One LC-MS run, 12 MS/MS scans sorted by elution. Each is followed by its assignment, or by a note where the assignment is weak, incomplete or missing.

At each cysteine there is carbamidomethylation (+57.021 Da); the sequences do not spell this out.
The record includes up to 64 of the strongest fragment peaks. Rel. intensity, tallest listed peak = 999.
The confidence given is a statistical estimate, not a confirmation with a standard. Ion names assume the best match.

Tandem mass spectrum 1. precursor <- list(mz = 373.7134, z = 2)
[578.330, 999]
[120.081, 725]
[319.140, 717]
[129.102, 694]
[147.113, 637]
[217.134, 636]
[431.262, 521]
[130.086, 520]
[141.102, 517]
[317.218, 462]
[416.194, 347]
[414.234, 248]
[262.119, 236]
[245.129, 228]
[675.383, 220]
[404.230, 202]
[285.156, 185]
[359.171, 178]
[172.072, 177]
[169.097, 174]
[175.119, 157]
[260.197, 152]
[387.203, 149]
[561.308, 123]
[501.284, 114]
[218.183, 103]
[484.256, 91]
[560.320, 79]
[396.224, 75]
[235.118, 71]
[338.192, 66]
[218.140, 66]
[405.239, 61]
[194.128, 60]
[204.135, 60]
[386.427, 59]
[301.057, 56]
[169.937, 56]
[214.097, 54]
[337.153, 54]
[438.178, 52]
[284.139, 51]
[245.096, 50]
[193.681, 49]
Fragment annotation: {"120.081": "immonium F", "129.102": "y1-H2O", "130.086": "y1-NH3", "141.102": "a2", "147.113": "y1", "169.097": "b2", "172.072": "int(NG)", "217.134": "int(PF-CO)", "218.140": "int(PF-CO) isotope", "245.129": "int(PF)", "260.197": "y2", "262.119": "int(FN)", "285.156": "int(NGL)", "317.218": "y3", "319.140": "int(FNG)", "338.192": "y6 2+", "359.171": "int(PFN)", "414.234": "y4-NH3", "416.194": "int(PFNG)", "431.262": "y4", "561.308": "y5-NH3", "578.330": "y5", "675.383": "y6"}
Assignment: APFNGLK [0.99]
Calculated monoisotopic mass: 745.4123 Da

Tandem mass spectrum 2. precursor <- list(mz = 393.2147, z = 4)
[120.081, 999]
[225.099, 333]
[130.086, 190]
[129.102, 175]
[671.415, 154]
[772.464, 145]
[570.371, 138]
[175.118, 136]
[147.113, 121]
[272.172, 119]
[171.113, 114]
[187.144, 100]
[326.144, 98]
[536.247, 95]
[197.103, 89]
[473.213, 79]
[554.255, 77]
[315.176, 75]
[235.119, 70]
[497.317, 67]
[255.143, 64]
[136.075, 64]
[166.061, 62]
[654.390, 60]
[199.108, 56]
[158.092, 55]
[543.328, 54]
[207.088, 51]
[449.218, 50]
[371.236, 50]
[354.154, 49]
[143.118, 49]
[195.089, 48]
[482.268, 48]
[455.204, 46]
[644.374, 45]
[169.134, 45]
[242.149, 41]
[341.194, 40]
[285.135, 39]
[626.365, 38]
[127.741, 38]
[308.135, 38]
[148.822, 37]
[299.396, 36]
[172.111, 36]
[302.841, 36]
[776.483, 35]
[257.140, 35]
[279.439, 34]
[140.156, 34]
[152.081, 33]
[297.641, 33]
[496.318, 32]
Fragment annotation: {"120.081": "immonium F", "129.102": "y1-H2O", "130.086": "y1-NH3", "147.113": "y1", "171.113": "int(PT-CO)", "197.103": "int(SH-CO)", "199.108": "int(PT)", "207.088": "int(SH-H2O)", "225.099": "int(SH)", "308.135": "int(SHT-H2O)", "315.176": "int(TGR)", "326.144": "int(SHT)", "354.154": "b3-H2O", "455.204": "b4-H2O", "473.213": "b4", "496.318": "y4-NH3", "570.371": "y5", "654.390": "y6-NH3", "671.415": "y6", "772.464": "y7"}
Assignment: FSHTIDPTTGRPIK [0.90]
Calculated monoisotopic mass: 1568.8311 Da

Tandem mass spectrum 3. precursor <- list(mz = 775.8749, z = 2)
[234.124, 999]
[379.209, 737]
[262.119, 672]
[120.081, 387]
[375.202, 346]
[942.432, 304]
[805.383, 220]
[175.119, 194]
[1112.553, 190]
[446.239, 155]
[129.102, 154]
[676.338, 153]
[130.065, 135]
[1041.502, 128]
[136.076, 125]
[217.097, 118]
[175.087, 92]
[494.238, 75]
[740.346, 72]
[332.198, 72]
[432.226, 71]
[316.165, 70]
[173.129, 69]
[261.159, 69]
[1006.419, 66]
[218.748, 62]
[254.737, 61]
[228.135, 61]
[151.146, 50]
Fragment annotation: {"120.081": "immonium F", "175.119": "y1", "234.124": "a2", "261.159": "int(FI)", "262.119": "b2", "332.198": "int(FIA)", "375.202": "b3", "379.209": "y3", "446.239": "b4", "494.238": "y4", "676.338": "y6-CH4SO", "740.346": "y6", "805.383": "y7-CH4SO", "1112.553": "y10-CH4SO"}
Assignment: NFIAVHEM[+15.9949]VDGFR [0.99]
Calculated monoisotopic mass: 1549.7347 Da

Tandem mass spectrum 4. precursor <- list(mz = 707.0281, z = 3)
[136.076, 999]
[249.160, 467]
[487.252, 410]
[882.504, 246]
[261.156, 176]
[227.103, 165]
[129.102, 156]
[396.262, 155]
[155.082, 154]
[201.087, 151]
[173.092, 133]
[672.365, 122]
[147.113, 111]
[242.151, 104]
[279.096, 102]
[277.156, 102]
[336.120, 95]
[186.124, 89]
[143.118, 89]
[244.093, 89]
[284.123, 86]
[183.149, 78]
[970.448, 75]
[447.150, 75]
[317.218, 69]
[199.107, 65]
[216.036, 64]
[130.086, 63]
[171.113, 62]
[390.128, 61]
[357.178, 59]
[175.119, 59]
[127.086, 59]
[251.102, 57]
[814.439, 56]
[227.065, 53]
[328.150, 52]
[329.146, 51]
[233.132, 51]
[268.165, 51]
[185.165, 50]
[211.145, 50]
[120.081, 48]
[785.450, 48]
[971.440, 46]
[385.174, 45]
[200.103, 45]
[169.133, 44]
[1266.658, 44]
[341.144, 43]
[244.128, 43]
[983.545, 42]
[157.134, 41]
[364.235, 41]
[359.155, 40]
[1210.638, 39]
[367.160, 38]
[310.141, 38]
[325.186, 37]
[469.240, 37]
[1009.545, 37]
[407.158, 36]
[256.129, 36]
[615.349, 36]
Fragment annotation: {"127.086": "int(GP-CO)", "129.102": "y1-H2O", "130.086": "y1-NH3", "136.076": "immonium Y", "143.118": "int(GL-CO)", "147.113": "y1", "155.082": "int(GP)", "171.113": "int(GL)", "183.149": "int(PL-CO)", "186.124": "int(GK)", "199.107": "int(TP)", "211.145": "int(PL)", "227.103": "int(PE)", "242.151": "int(LQ)", "244.093": "int(QD)", "244.128": "y4 2+", "249.160": "a2", "251.102": "int(DY-CO)", "261.156": "y2", "268.165": "int(LGP)", "277.156": "b2", "279.096": "int(DY)", "284.123": "int(GPE)", "310.141": "int(PET-H2O)", "325.186": "int(GLGP)", "328.150": "int(PET)", "336.120": "int(DYG)", "341.144": "int(PEN)", "357.178": "int(LQD)", "385.174": "int(GPET)", "396.262": "int(PLGK)", "407.158": "int(QDY)", "469.240": "y4-H2O", "487.252": "y4", "615.349": "y5", "672.365": "y6", "785.450": "y7", "882.504": "y8", "983.545": "y9", "1266.658": "y12"}
Assignment: YLQDYGLGPETPLGKPENK [0.99]
Calculated monoisotopic mass: 2118.0633 Da

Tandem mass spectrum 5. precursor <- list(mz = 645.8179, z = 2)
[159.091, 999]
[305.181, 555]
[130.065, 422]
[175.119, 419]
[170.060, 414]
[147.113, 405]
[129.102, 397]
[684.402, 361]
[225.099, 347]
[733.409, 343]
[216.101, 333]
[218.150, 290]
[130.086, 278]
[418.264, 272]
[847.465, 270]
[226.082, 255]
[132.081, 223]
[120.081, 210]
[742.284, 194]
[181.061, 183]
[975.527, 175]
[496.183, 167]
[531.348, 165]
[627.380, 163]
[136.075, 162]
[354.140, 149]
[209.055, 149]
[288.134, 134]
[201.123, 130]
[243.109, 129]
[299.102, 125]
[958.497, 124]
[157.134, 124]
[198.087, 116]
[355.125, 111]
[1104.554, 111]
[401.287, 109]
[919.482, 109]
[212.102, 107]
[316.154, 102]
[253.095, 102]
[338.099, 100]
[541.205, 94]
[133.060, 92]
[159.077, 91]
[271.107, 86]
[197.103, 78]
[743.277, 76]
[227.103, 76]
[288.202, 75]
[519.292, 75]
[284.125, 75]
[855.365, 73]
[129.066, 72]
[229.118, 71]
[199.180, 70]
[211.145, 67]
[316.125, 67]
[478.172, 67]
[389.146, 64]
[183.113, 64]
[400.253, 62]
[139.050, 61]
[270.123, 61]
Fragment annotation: {"129.102": "y1-H2O", "130.086": "y1-NH3", "147.113": "y1", "159.077": "int(SA)", "159.091": "immonium W", "201.123": "y2-NH3", "218.150": "y2", "225.099": "b2-H2O", "226.082": "b2-NH3", "229.118": "int(DI)", "243.109": "b2", "305.181": "y3", "354.140": "b3-H2O", "355.125": "b3-NH3", "389.146": "int(WSD)", "400.253": "y4-H2O", "418.264": "y4", "531.348": "y5", "541.205": "b4-NH3", "733.409": "y7", "742.284": "b6-H2O", "855.365": "b7-H2O", "919.482": "y8"}
Assignment: QNEWSDILSAK [0.99]
Calculated monoisotopic mass: 1289.6252 Da
Another precursor seems to contribute: WEQYGPELLR, 2+, precursor 645.83. Ions: y1 175.119, y2 288.202, y3 401.287, y5 627.380, y6 684.402, y7 847.465, y8 975.527

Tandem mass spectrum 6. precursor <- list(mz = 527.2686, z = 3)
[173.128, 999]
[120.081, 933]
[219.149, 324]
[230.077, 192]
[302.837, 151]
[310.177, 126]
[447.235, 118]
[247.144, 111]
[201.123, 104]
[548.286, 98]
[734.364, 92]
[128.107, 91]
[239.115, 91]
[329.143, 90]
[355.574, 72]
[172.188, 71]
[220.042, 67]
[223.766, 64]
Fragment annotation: {"120.081": "immonium F", "173.128": "a2", "201.123": "b2", "219.149": "int(FV-CO)", "230.077": "int(ND)", "239.115": "int(TH)", "247.144": "int(FV)", "310.177": "y2", "447.235": "y3", "548.286": "y4", "734.364": "y5"}
Assignment: SIFVNDVAWTHYK [0.90]
Calculated monoisotopic mass: 1578.7831 Da

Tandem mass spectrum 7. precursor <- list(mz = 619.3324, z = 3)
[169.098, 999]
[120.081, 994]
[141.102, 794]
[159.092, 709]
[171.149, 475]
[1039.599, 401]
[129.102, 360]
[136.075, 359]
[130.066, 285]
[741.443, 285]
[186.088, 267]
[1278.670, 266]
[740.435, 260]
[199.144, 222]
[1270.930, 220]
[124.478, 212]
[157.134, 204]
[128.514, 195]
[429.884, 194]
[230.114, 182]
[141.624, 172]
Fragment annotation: {"120.081": "immonium F", "136.075": "immonium Y", "141.102": "a2", "169.098": "b2", "230.114": "int(QT)", "1278.670": "y11"}
Assignment: APPAIQTASYFHQVIGR [0.60]; alternatively none of these [0.40]

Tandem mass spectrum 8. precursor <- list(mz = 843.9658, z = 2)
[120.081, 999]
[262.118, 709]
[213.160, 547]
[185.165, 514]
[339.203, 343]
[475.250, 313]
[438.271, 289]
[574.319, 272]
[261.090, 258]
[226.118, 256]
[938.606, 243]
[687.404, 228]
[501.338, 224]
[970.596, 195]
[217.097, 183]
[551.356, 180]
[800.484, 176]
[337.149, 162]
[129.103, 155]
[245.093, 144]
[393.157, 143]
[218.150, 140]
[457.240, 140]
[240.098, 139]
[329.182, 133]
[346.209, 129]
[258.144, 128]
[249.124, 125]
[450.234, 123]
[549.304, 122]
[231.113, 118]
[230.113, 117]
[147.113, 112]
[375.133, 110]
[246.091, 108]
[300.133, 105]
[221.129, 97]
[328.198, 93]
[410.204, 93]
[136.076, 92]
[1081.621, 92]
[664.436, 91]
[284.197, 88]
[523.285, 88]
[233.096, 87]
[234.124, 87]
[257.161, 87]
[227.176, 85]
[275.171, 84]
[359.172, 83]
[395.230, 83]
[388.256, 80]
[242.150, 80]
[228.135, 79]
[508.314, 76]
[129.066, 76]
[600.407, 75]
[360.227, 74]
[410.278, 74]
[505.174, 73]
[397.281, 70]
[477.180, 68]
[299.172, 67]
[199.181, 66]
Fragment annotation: {"120.081": "immonium F", "129.103": "y1-H2O", "147.113": "y1", "234.124": "a2", "245.093": "b2-NH3", "257.161": "y2-H2O", "258.144": "y2-NH3", "262.118": "b2", "275.171": "y2", "339.203": "int(PQL)", "375.133": "int(NME)", "388.256": "y3", "393.157": "b3", "438.271": "int(PQLV)", "501.338": "y4", "505.174": "b4-NH3", "551.356": "int(PQLVL)", "600.407": "y5", "664.436": "int(PQLVLL)", "938.606": "y8"}
Assignment: FNMEVQPQLVLLQK [0.99]
Calculated monoisotopic mass: 1685.9175 Da
Another precursor seems to contribute: VLFTQQGLLLVEQAK, 2+, precursor 843.99. Ions: b2 213.160, y2 218.150, y3 346.209, b3 360.227, y4 475.250, y5 574.319, y6 687.404, y7 800.484, y9 970.596

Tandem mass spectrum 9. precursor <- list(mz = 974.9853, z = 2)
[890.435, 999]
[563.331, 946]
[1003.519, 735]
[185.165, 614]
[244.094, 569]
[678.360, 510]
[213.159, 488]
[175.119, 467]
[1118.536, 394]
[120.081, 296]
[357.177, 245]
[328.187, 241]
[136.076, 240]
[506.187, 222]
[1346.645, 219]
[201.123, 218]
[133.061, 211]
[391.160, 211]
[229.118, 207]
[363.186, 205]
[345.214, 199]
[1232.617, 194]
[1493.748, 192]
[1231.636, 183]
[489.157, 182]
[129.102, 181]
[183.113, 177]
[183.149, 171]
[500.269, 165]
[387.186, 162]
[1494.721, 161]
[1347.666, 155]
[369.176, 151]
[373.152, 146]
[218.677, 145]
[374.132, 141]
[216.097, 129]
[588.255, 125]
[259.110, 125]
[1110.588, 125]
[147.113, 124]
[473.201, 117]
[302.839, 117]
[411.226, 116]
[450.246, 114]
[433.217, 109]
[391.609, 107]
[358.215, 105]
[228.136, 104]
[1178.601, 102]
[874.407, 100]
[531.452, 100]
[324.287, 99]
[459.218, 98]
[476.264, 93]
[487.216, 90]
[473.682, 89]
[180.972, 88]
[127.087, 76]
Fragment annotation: {"120.081": "immonium F", "175.119": "y1", "185.165": "a2", "201.123": "int(LD-CO)", "213.159": "b2", "216.097": "int(DQ-CO)", "229.118": "int(LD)", "244.094": "int(DQ)", "328.187": "b3", "357.177": "int(LDQ)", "391.160": "int(DQF)", "433.217": "y3-NH3", "450.246": "y3", "506.187": "int(DQFD)", "563.331": "y4", "678.360": "y5", "890.435": "y7", "1003.519": "y8", "1118.536": "y9", "1231.636": "y10", "1346.645": "y11", "1493.748": "y12"}
Assignment: VLDQFDIDLPDDLFQR [0.99]
Calculated monoisotopic mass: 1947.9578 Da

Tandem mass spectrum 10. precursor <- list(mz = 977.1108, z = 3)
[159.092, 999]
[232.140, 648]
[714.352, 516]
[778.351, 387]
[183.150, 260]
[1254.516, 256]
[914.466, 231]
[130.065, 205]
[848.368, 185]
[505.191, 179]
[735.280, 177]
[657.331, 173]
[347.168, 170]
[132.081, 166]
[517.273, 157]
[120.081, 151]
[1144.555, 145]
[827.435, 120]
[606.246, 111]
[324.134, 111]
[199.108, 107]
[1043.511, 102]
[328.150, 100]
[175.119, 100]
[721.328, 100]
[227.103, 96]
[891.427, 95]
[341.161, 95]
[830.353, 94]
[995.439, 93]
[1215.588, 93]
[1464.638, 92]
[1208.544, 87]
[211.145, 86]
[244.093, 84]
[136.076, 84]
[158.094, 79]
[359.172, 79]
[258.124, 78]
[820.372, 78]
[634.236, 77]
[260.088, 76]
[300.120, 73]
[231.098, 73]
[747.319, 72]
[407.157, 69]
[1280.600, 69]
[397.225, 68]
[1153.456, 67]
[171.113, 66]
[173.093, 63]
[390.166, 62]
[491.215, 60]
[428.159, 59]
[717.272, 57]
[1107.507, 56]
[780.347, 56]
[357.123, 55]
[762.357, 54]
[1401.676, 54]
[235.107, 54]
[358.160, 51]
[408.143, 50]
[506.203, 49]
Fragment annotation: {"120.081": "immonium F", "136.076": "immonium Y", "158.094": "y1-NH3", "159.092": "immonium W", "171.113": "a2", "173.093": "int(AT)", "175.119": "y1", "183.150": "int(PI-CO)", "199.108": "b2", "211.145": "int(PI)", "227.103": "int(PE)", "231.098": "int(TE)", "232.140": "y2", "235.107": "int(FS)", "258.124": "int(WA)", "260.088": "int(SGD)", "328.150": "b3", "341.161": "int(WAT-H2O)", "347.168": "y3", "358.160": "int(DEL)", "359.172": "int(WAT)", "390.166": "int(PEY)", "397.225": "int(PIW)", "407.157": "int(FSGD)", "408.143": "int(EYD)", "491.215": "b4", "505.191": "int(PEYD)", "517.273": "y5", "606.246": "b5", "634.236": "int(PEYDE)", "657.331": "y7-CH4SO", "714.352": "y8-CH4SO", "717.272": "b6-H2O", "721.328": "y7", "735.280": "b6", "747.319": "int(PEYDEL)", "778.351": "y8", "820.372": "a7", "827.435": "y9-CH4SO", "830.353": "b7-H2O", "848.368": "b7", "891.427": "y9", "914.466": "y10-CH4SO", "995.439": "b8", "1043.511": "y11-CH4SO", "1107.507": "y11", "1144.555": "y12-CH4SO", "1208.544": "y12", "1215.588": "y13-CH4SO", "1254.516": "b11", "1401.676": "y14-CH4SO", "1464.638": "b13"}
Assignment: TPEYDELFSGDPIWATESLGGM[+15.9949]GLDGR [0.99]
Calculated monoisotopic mass: 2928.3124 Da

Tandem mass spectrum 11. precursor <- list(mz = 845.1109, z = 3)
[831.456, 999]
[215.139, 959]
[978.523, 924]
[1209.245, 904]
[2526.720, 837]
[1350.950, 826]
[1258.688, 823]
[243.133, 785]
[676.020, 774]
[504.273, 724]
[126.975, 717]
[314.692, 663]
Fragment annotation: {"215.139": "a2", "243.133": "b2", "504.273": "y4", "831.456": "y7", "978.523": "y8"}
Assignment: ELLGVSGSQLQENSLFEVVDTLR [0.60]; alternatively none of these [0.40]

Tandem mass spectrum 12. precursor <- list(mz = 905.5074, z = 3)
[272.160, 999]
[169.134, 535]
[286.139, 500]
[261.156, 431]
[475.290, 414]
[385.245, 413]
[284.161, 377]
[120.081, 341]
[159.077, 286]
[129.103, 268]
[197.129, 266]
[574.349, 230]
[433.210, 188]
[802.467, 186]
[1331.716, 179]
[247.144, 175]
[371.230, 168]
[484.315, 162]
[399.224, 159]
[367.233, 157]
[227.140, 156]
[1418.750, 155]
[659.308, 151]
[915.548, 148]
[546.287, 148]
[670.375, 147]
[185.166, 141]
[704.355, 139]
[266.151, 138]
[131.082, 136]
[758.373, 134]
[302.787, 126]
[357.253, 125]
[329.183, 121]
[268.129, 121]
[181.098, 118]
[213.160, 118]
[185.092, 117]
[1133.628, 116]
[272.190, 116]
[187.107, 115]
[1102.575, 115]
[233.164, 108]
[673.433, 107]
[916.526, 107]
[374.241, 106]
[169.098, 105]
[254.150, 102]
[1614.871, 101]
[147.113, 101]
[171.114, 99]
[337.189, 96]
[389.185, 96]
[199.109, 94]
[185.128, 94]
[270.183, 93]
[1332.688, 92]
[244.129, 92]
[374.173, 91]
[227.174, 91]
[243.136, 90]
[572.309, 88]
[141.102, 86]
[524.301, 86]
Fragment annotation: {"120.081": "immonium F", "129.103": "y1-H2O", "131.082": "y2 2+", "141.102": "int(AP-CO)", "147.113": "y1", "159.077": "b2", "169.098": "int(AP)", "169.134": "int(PV-CO)", "171.114": "int(VA)", "181.098": "int(PT-H2O)", "185.092": "int(SP)", "185.128": "int(AL)", "185.166": "int(LV-CO)", "187.107": "int(VS)", "197.129": "int(PV)", "199.109": "int(PT)", "213.160": "int(LV)", "227.174": "int(LL)", "243.136": "int(LE)", "244.129": "y2-NH3", "247.144": "int(VF)", "254.150": "b3-H2O", "261.156": "y2", "266.151": "int(PVS-H2O)", "272.160": "b3", "284.161": "int(PVS)", "286.139": "int(VAD)", "329.183": "int(TLN)", "357.253": "a4", "367.233": "b4-H2O", "374.173": "int(MLE)", "374.241": "y3", "385.245": "b4", "399.224": "int(LVAD)", "433.210": "int(ADVF)", "475.290": "y4", "484.315": "b5", "574.349": "y5", "659.308": "int(PTSMLE)", "670.375": "b7", "673.433": "y6", "802.467": "y7", "915.548": "y8", "916.526": "b9", "1133.628": "y10", "1331.716": "y12", "1418.750": "y13", "1614.871": "y15"}
Assignment: SALLVADVFIAPVSPTSMLEVVTLNK [0.99]
Calculated monoisotopic mass: 2713.4976 Da

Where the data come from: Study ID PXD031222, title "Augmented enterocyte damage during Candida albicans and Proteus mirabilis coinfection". Species in the dataset: Candida albicans and Proteus mirabilis HI4320. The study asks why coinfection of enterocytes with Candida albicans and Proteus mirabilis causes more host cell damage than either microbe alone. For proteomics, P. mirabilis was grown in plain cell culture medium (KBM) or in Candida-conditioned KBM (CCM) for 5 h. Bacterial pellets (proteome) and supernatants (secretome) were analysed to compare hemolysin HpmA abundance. Protease used: trypsin. Data acquired on Q Exactive HF.